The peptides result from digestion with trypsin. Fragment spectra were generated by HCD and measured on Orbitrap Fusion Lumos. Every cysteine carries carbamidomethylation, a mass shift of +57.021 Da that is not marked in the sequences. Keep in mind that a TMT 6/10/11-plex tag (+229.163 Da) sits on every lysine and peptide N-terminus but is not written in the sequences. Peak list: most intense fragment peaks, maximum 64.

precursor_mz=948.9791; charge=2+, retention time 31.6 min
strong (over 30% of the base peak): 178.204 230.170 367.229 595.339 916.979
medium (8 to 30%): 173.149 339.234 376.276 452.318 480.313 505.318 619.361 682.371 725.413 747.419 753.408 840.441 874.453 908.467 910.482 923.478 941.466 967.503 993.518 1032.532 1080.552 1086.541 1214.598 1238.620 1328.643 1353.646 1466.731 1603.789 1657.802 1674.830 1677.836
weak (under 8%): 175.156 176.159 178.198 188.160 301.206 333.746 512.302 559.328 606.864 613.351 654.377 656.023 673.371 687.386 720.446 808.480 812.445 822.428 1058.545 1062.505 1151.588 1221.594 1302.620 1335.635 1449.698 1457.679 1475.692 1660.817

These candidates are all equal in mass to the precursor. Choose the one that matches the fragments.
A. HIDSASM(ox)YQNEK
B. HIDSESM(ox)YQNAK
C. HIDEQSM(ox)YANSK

Answer: A

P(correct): 0.99
Peaks accounted for: tag ion 230.170 | a1 339.234 | b1 367.229 | y1 376.276 | a2 452.318 | b2 480.313 | y2 505.318 | b3 595.339 | y3 619.361 | a4 654.377 | b4 682.371 | a5 725.413 | y4 747.419 | b5 753.408 | a6 812.445 | b6-H2O 822.428 | b6 840.441 | y5 910.482 | prec-CH4SO++ 916.979 | b7-CH4SO 923.478 | y6-CH4SO 993.518 | y7-CH4SO 1080.552 | b8-CH4SO 1086.541 | y8-CH4SO 1151.588 | b9-CH4SO 1214.598 | y9-CH4SO 1238.620 | y9 1302.620 | b10-CH4SO 1328.643 | y10-CH4SO 1353.646 | b11-CH4SO 1457.679 | y11-CH4SO 1466.731